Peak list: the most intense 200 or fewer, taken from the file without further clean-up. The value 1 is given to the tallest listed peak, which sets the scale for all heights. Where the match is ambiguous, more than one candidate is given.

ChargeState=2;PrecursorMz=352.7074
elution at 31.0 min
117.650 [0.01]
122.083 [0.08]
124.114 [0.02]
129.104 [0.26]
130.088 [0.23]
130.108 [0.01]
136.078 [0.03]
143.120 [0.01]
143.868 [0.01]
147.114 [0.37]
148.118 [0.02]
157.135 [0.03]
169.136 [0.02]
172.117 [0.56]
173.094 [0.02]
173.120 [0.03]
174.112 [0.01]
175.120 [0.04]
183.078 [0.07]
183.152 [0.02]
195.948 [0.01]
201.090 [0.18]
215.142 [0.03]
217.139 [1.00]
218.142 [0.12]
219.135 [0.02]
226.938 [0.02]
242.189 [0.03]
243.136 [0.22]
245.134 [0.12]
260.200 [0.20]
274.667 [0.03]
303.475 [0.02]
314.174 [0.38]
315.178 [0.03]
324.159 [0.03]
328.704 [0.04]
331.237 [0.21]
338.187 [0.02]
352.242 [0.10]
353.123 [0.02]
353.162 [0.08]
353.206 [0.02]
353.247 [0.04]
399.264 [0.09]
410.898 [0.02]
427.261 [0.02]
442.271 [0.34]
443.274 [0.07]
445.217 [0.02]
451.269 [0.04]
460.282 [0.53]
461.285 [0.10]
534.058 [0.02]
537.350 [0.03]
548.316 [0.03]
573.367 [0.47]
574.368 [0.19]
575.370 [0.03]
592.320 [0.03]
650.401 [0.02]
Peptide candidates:
#1 MIEAIK (prob. 65%)
#2 MLEALK (prob. 25%)
#3 MIEALK (prob. 5%)
Assigned peaks for the leading candidate: 129.104 y1-H2O; 130.088 y1-NH3; 130.108 y1-H2O isotope; 147.114 y1; 148.118 y1 isotope; 173.094 int EA-CO; 183.078 int EA-H2O; 201.090 int EA; 215.142 int IE-CO; 217.139 a2; 218.142 a2 isotope; 242.189 y2-H2O; 243.136 int IE; 245.134 b2; 260.200 y2; 314.174 int IEA; 315.178 int IEA isotope; 331.237 y3; 427.261 int IEAI; 442.271 y4-H2O; 443.274 y4-H2O isotope; 445.217 b4; 460.282 y4; 461.285 y4 isotope; 573.367 y5; 574.368 y5 isotope; 575.370 y5 2nd isotope

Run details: Organism(s): Homo sapiens. The enzyme used for digestion was trypsin. The data were collected using HCD fragmentation.